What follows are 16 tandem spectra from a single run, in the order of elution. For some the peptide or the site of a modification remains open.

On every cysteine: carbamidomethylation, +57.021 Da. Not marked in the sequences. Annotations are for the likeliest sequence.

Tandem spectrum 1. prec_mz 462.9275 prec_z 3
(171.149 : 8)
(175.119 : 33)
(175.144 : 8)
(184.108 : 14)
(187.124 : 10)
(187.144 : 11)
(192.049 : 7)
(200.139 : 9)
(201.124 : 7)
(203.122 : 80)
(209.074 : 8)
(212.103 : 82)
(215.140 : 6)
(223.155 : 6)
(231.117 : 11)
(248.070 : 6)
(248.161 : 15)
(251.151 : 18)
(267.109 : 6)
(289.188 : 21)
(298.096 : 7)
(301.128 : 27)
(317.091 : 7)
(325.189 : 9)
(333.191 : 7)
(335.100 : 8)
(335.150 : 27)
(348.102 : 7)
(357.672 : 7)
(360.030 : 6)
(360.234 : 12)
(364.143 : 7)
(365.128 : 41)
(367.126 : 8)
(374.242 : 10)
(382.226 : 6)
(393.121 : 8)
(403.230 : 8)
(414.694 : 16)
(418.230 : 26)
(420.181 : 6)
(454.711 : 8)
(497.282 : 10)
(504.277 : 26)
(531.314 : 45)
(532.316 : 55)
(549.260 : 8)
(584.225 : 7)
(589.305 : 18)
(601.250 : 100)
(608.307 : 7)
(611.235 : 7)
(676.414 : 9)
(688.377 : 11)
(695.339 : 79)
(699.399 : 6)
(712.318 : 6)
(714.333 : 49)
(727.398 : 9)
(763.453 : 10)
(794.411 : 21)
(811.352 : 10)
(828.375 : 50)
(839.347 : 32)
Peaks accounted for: nothing assigned
Best candidate: not identified

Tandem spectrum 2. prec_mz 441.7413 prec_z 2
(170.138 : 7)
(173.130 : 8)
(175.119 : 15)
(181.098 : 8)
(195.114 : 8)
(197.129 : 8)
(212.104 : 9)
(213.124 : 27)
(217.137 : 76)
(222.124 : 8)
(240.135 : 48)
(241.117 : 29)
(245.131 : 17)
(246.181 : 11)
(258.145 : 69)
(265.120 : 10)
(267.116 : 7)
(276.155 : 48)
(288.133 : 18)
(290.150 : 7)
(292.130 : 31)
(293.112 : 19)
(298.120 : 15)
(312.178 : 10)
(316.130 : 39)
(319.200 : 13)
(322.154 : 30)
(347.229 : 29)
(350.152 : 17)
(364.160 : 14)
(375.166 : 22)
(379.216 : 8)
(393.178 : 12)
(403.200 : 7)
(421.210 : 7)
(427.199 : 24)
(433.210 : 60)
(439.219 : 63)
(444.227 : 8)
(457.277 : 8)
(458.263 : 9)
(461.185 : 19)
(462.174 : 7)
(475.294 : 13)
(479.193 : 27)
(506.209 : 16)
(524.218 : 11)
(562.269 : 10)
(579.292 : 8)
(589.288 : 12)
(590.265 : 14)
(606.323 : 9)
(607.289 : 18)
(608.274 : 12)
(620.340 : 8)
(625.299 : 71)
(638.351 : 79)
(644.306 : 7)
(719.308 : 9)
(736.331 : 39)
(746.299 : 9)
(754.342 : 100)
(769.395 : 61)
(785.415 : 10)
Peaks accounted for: y2 (246.181) | y3 (347.229) | y4 (475.294) | y5 (638.351) | y6 (769.395) | b2 (245.131) | y4-H2O (457.277) | y4-NH3 (458.263) | y5-H2O (620.340) | a2 (217.137) | int(YQT-H2O) (375.166) | int(YQT) (393.178) | int(MYQT) (524.218)
Best candidate: IMYQTVK (confidence 85%)

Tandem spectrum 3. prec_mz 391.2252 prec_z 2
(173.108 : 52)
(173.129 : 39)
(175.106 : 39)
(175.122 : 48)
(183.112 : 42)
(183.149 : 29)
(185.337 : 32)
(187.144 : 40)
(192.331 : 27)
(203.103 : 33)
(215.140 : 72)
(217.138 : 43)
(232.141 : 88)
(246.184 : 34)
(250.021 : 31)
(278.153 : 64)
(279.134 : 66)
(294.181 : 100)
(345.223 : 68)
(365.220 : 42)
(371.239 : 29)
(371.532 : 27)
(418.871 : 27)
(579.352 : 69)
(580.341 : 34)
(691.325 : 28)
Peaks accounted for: nothing assigned
Best candidate: none found

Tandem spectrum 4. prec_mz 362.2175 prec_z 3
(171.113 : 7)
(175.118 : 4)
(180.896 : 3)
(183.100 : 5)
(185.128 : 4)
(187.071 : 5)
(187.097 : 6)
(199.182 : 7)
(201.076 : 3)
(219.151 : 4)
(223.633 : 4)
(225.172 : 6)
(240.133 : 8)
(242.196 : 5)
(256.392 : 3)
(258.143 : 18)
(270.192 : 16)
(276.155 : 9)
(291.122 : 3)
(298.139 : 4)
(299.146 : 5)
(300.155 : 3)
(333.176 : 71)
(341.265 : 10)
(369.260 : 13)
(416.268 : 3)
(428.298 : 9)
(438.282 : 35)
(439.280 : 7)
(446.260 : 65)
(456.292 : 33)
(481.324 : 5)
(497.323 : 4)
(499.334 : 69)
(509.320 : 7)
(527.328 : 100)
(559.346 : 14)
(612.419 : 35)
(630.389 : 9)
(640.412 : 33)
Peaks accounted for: nothing assigned
Best candidate: unidentified
Several fragments fit a peptide of similar m/z: RLVSALLGEK (3+, m/z 362.56): b2 (270.192) | y2 (276.155) | y3 (333.176) | b3 (369.260) | y4 (446.260) | b4 (456.292) | b5 (527.328) | y5 (559.346) | b6 (640.412)

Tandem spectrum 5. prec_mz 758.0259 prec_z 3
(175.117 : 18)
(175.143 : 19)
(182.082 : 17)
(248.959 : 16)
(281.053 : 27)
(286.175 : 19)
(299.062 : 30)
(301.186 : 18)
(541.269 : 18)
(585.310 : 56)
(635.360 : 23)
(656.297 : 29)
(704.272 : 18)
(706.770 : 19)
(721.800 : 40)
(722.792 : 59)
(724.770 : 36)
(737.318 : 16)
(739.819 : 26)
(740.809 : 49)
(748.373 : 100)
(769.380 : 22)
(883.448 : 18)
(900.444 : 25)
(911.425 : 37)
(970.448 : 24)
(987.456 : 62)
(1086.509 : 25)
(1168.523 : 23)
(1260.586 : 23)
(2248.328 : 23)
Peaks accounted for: y4 (541.269) | y5 (656.297) | y6 (769.380) | y8 (987.456) | y9 (1086.509) | y11 (1260.586) | b6 (585.310) | b7 (748.373) | b8 (911.425) | b11-H2O (1168.523)
Best candidate: RGGSNIYYTSSVSMLDEQHK (confidence 90%)

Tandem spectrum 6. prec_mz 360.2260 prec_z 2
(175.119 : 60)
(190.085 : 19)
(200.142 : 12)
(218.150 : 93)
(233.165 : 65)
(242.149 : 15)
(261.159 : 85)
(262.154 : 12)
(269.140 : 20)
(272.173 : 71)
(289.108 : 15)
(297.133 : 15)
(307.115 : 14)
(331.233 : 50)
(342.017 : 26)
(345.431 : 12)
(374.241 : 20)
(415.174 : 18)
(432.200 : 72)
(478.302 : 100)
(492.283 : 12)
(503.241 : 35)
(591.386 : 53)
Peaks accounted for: y2 (218.150) | y3 (331.233) | y4 (478.302) | y5 (591.386) | b3 (242.149) | int(LFL) (374.241)
Best candidate: GALFLAK (confidence 80%)

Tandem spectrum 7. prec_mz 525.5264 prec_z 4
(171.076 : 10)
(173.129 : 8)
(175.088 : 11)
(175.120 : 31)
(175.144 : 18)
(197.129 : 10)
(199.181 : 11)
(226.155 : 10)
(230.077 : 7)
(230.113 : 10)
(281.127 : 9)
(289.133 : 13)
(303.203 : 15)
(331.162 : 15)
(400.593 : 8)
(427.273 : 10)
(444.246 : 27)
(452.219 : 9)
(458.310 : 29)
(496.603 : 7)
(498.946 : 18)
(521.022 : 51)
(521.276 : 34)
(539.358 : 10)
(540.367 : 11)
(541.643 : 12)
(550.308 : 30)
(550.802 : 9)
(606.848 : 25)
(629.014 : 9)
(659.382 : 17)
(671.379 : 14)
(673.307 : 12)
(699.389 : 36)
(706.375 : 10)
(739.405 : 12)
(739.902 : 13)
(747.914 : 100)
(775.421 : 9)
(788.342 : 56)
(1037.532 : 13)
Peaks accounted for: y1 (175.120) | y4 (458.310) | y9²⁺ (550.308) | y10²⁺ (606.848) | y12²⁺ (699.389) | y13²⁺ (747.914) | y13³⁺ (498.946) | y14³⁺ (541.643) | y13-NH3²⁺ (739.405) | precursor-H2O⁴⁺ (521.022) | precursor-NH3⁴⁺ (521.276) | int(KP) (226.155) | int(CK) (289.133) | y13-NH3²⁺ 13C (739.902)
Best candidate: QSTCKPGQLCRPLDGLLR (confidence 90%)

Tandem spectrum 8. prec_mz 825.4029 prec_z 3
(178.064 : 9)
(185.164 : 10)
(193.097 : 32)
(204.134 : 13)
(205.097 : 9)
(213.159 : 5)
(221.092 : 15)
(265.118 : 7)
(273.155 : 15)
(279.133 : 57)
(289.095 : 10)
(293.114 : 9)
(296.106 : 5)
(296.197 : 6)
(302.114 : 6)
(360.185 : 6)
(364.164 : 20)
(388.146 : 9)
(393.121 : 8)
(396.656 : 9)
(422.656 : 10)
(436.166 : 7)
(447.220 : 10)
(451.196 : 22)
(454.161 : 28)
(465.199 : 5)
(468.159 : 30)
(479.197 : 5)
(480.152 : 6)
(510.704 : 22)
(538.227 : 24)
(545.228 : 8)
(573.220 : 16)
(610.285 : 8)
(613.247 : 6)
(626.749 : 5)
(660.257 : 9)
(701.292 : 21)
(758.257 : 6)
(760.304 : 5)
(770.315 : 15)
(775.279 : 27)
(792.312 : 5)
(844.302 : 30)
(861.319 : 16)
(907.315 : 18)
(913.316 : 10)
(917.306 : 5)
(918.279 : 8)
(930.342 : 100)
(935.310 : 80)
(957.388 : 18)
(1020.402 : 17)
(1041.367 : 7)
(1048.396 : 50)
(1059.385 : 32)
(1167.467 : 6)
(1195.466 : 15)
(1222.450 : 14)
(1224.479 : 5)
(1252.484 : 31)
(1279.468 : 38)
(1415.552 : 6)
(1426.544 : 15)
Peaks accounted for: nothing assigned
Best candidate: unidentified

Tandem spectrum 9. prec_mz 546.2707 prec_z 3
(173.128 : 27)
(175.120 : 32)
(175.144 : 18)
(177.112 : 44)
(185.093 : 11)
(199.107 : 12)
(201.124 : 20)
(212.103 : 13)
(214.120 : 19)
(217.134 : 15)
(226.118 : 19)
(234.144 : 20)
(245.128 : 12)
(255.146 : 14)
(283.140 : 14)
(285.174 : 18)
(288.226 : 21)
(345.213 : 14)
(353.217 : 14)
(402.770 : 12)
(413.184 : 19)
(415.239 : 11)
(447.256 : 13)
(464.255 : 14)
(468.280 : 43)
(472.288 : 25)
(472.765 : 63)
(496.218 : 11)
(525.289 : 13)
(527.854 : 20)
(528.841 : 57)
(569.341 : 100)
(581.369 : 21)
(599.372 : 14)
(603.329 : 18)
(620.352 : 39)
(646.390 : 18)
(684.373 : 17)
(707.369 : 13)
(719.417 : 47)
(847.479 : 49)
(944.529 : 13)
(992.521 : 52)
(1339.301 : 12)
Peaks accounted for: y1 (175.120) | y4 (472.288) | y5 (569.341) | y5²⁺ (285.174) | y6 (684.373) | b2 (212.103) | y2-NH3 (255.146) | int(EPW) (413.184)
Best candidate: NPEPWETVDPTVPR (confidence 90%)

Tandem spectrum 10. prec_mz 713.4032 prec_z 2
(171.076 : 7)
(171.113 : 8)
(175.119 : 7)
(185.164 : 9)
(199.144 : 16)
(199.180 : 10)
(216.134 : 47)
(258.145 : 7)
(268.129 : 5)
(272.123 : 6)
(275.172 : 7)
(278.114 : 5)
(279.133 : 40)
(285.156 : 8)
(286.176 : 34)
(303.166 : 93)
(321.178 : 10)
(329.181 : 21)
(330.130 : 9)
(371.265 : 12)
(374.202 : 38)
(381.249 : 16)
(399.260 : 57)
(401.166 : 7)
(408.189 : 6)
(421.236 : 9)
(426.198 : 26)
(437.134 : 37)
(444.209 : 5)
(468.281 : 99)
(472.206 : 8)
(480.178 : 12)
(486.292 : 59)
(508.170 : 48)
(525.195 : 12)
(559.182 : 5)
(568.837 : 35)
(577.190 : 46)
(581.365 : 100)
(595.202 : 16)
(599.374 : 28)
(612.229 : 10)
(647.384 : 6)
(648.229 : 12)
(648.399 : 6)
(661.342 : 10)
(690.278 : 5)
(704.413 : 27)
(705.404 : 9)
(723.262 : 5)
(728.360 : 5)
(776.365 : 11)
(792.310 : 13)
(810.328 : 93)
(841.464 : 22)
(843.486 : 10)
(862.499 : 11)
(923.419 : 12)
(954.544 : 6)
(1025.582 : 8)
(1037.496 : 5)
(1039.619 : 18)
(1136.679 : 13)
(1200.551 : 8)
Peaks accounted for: y2 (275.172) | y7 (843.486) | y9 (1039.619) | y10 (1136.679) | y10²⁺ (568.837) | y2-NH3 (258.145) | b2-H2O (171.076) | b3-H2O (272.123)
Best candidate: STTPPVLQLVDQK (confidence 60%)

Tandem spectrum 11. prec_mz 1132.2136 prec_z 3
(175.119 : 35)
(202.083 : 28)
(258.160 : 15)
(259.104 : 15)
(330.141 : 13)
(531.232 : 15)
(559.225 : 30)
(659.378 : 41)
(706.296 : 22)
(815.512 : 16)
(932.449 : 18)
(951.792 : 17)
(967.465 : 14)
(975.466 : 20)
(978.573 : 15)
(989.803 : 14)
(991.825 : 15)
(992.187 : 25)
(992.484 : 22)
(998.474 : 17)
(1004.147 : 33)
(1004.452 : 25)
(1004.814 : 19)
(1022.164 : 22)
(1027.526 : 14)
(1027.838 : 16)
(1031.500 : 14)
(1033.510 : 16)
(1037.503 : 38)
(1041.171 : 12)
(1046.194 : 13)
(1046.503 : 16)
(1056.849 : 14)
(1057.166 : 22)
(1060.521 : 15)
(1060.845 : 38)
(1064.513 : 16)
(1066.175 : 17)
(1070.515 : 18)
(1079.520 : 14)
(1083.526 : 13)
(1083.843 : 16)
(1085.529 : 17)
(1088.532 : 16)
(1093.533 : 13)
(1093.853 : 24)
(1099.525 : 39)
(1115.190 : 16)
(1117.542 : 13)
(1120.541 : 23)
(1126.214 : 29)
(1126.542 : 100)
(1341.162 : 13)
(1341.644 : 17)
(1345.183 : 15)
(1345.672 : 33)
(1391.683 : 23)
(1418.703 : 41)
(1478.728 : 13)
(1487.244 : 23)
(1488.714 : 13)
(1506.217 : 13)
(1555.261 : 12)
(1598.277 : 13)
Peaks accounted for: nothing assigned
Best candidate: not identified

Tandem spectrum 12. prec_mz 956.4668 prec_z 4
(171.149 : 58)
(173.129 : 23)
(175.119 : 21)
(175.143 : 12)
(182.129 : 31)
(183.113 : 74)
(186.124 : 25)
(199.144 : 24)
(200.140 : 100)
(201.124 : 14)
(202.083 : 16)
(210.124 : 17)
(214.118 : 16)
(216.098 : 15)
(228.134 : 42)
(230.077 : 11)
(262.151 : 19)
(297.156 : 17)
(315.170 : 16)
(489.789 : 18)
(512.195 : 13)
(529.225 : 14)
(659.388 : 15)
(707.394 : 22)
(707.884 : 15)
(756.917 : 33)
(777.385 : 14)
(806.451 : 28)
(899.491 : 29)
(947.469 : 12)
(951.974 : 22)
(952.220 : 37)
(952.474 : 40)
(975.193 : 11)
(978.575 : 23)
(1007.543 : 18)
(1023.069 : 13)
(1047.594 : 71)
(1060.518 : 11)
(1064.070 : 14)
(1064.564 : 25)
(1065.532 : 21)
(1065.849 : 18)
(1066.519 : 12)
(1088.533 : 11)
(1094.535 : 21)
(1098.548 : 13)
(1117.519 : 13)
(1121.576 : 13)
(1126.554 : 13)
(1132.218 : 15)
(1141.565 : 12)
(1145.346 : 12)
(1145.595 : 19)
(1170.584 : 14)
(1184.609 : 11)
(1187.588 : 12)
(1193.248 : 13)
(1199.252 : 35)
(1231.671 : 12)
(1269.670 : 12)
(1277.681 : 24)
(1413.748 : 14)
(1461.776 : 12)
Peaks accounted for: nothing assigned
Best candidate: unassigned

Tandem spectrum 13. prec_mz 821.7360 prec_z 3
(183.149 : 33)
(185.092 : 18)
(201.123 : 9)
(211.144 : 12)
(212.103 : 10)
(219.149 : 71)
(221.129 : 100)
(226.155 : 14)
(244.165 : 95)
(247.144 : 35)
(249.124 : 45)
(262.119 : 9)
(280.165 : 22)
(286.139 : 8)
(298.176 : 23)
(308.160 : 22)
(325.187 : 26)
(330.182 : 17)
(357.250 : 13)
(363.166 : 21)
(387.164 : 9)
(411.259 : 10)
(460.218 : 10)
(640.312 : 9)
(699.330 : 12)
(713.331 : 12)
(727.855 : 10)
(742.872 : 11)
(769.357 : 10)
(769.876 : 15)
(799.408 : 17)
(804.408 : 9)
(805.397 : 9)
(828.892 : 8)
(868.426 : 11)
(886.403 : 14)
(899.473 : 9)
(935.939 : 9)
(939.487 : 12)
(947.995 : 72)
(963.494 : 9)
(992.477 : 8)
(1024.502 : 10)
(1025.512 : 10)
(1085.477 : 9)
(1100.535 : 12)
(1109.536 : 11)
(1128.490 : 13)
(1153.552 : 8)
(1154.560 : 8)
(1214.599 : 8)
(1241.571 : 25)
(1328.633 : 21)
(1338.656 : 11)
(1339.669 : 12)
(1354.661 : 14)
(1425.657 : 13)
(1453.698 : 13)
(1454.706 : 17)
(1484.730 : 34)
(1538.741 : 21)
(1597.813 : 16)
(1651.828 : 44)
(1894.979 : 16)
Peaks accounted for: nothing assigned
Best candidate: none found

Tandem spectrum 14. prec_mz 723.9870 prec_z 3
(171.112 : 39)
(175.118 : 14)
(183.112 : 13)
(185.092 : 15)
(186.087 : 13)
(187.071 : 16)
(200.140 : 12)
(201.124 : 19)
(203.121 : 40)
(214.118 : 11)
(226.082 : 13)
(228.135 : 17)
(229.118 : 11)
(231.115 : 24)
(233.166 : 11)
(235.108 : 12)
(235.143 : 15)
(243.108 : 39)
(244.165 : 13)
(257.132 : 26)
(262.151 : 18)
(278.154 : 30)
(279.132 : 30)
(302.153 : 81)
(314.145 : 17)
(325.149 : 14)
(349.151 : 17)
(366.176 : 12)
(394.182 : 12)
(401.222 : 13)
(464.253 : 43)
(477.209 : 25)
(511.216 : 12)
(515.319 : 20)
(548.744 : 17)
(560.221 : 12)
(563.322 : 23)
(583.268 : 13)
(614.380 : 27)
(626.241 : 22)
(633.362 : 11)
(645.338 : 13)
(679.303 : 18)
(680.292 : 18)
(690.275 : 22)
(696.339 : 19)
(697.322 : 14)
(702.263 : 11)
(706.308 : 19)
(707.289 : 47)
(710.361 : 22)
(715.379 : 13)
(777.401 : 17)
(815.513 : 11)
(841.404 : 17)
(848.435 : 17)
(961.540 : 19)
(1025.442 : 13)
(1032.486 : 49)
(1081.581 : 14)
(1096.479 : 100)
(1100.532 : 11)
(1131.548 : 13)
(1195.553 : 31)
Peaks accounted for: y2 (278.154) | y4 (464.253) | y5 (563.322) | y6 (710.361) | y7 (841.404) | b2 (171.112) | b3 (302.153) | b4 (401.222) | y7-CH4SO (777.401) | y9-H3PO4 (1025.442) | y10-H3PO4 (1096.479) | y10-H3PO4²⁺ (548.744) | y11-H3PO4 (1195.553) | int(ANQ) (314.145) | int(YAN) (349.151) | int(MVY) (394.182) | int(YANQ) (477.209)
Best candidate: GLMVYANQVAS[+79.9663]DMM[+15.9949]VSVMK (confidence 95%)

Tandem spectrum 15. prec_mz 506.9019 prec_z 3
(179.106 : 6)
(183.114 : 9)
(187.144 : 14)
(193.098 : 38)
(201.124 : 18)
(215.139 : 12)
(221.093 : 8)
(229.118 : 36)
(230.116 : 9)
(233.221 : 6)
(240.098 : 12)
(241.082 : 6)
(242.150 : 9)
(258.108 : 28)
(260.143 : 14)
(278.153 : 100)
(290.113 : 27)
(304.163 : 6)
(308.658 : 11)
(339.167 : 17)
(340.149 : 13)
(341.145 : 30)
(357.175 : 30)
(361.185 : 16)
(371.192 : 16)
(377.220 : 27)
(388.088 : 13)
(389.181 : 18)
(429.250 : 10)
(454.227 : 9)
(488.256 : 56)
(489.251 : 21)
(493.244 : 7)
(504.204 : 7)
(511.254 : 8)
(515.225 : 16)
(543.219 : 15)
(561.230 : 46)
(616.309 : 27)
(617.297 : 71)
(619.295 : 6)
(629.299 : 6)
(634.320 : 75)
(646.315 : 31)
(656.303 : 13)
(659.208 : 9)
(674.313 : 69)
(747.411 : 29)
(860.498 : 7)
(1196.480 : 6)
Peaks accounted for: y2 (278.153) | y3 (377.220) | y5 (634.320) | y6 (747.411) | y7 (860.498) | y8²⁺ (488.256) | b2 (221.093) | b3 (388.088) | b6 (659.208) | y2-H2O (260.143) | y5-H2O (616.309) | y5-NH3 (617.297) | y5-H2O²⁺ (308.658) | b3-H3PO4 (290.113) | b4-H3PO4 (389.181) | b6-H3PO4 (561.230) | b7-H3PO4 (674.313) | a2 (193.098) | int(DL-CO) (201.124) | int(DL) (229.118) | int(QE-CO) (230.116) | int(QE-H2O) (240.098) | int(LQ) (242.150) | int(QE) (258.108) | int(QEV-H2O) (339.167) | int(QEV) (357.175) | int(LQE) (371.192)
Best candidate: GYS[+79.9663]VGDLLQEVMK (confidence 99%)

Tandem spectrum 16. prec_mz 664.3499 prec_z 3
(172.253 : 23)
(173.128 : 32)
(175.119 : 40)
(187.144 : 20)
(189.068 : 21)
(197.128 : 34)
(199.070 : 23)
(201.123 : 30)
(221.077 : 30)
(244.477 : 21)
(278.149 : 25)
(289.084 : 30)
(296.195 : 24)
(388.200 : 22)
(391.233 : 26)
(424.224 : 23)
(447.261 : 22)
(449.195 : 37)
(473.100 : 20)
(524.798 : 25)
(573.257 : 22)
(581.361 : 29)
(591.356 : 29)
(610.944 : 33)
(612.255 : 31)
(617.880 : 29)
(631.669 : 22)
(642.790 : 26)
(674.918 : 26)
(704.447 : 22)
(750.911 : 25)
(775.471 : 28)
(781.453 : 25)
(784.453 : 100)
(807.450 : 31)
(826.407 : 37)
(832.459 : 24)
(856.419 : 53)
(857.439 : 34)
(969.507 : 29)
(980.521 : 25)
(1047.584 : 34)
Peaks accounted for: nothing assigned
Best candidate: no confident match

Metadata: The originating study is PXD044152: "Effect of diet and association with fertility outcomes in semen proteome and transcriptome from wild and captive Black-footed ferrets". Sample source (organism): Mustela nigripes. Semen from wild and captive black-footed ferrets kept on different diets (wild prairie dog diet, control horsemeat diet, vitamin E supplemented diet, carcass diet) was profiled by proteomics and transcriptomics to explore links between diet, captivity and fertility. For proteomics, semen from animals of the same diet group was pooled because protein amounts were small. Sample details: material: semen (pooled by diet group); method: C18 nanoLC 60 min, Orbitrap Exploris 480, data-dependent acquisition. Protein digestion was performed with trypsin.